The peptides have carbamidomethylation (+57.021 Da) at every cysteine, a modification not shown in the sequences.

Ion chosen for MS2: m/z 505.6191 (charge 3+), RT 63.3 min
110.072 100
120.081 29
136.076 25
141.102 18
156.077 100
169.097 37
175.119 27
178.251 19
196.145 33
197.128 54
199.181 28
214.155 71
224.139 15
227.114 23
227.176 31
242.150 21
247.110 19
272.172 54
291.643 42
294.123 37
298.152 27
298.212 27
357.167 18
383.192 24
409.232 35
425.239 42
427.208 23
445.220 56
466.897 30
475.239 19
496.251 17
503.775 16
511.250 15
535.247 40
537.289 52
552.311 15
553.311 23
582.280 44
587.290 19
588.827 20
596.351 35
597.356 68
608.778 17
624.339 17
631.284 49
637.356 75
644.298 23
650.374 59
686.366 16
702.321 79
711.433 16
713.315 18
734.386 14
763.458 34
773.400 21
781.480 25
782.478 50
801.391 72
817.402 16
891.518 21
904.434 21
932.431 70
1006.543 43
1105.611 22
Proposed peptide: QLPAVDQLLQHPR
Confidence: secure, 99%
Modifications: none
Mass error: -0.7 ppm
Bonds covered: 11 of 12
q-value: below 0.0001
Observed mass: 1513.835 Da
Stretches of unproven order: Q1-L2
Interpreted peaks: 175.12: y1 +R, 272.17: y2 +P, 409.23: y3 +H, 537.29: y4 +Q, 650.37: y5 +L, 763.46: y6 +L, 891.52: y7 +Q, 1006.54: y8 +D, 503.78: y8^2, 1105.61: y9 +V, 553.31: y9^2, 588.83: y10^2 +A, 637.36: y11^2 +P, 425.24: y11^3, 242.15: b2 +QL, 624.34: b6, 224.14: b2-18, 734.39: b7-18, 214.16: a2, 383.19: int. PAVD, 511.25: int. PAVDQ, 110.07: Imm-H

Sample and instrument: Sample species: Moorella thermoacetica ATCC 39073. Recorded for this sample: strain: ATCC 39073. enzyme=trypsin. The instrument was Orbitrap Fusion Lumos, and the fragmentation method was HCD.